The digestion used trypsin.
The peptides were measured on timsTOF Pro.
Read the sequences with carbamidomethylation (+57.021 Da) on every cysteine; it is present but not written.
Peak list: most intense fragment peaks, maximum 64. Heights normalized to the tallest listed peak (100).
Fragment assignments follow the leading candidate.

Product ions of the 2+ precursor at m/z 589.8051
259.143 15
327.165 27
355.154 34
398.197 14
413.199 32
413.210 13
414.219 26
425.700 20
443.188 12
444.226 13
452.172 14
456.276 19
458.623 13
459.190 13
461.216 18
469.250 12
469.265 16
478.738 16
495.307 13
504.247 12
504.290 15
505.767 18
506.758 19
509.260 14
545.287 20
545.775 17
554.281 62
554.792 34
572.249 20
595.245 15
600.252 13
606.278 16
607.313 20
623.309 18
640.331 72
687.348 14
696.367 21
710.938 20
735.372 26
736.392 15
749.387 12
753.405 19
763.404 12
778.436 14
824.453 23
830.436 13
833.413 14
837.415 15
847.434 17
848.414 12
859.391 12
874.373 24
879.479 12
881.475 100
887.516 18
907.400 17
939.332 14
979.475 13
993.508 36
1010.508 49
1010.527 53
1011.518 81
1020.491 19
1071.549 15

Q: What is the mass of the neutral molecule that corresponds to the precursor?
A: The value is 1177.596 Da, the product of (m/z − 1.00728) and 2.

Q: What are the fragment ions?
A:
y3 +HEK	413.210
y5 +NI	640.331
y6 +L	753.405
y7 +A	824.453
y8 +G	881.475
y9 +E	1010.527
y9^2	505.767
y10^2 +P	554.281
b4	355.154
y4-NH3	509.260
y5-NH3	623.309
y6-NH3	736.392
y9-NH3	993.508
y10-H2O^2	545.287
y10-NH3^2	545.775
b8-NH3	749.387
a4	327.165

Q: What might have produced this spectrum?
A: APEGALNIHEK - 0.99

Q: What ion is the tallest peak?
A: The ion y8 gives the peak at m/z 881.475; it corresponds to the last 8 residues (GALNIHEK), charge 1+.